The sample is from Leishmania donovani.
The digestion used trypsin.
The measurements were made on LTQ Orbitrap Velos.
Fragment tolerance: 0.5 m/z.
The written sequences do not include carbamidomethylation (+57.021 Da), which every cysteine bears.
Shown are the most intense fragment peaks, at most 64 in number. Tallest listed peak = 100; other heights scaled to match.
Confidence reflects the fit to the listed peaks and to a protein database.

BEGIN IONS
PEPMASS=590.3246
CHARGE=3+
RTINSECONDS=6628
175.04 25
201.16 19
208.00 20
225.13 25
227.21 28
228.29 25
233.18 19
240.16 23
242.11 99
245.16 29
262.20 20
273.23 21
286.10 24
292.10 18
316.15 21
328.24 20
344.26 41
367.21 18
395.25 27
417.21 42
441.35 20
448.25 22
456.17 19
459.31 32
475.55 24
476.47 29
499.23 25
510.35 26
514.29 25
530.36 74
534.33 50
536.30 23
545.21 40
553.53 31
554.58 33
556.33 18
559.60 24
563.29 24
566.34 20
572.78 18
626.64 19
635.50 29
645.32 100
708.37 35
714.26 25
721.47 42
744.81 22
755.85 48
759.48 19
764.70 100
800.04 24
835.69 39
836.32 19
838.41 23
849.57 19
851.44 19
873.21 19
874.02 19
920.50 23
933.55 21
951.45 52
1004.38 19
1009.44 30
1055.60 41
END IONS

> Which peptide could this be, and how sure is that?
{"LQQESKPEALDLIER": "confident"}

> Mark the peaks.
y13(2+) at 764.70, y5 at 645.32, b2 at 242.11, y4 at 530.36, y3 at 417.21, y9 at 1055.60, b4 at 499.23, b6 at 714.26, y1 at 175.04, b2-NH3 at 225.13, b10(2+) at 563.29, y2-H2O at 286.10